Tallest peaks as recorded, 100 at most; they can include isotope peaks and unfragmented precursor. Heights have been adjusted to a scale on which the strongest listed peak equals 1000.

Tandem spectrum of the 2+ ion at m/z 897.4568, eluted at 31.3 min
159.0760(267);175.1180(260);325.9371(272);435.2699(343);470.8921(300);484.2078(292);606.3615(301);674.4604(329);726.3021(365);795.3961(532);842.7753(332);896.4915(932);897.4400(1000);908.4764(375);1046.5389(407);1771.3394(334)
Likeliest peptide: EKYNLTHLSTGDIFR [strong, 90%]
Chemical formula: C80H124N22O25; Calculated monoisotopic mass: 1792.9108 Da; Precursor error: -6.5 ppm; Explained intensity: 23%; Backbone bonds with an ion: 4 of 14; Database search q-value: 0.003; Protein match: Adenylate kinase (adk, A5FMV7); Protein positions: 23-37; Precursor neutral mass: 1792.899 Da
Assignments: 175.1180 y1, 435.2699 y3, 795.3961 y7, 908.4764 y8

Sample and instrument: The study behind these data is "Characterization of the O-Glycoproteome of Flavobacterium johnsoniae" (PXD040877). Material from Flavobacterium johnsoniae UW101 was analysed. The sample: strain: UW101; material: soluble fraction; extract: SDS-PAGE gel bands, trypsin digest. The peptides come from proteins digested with trypsin. The mass spectrometer was Orbitrap Fusion Lumos.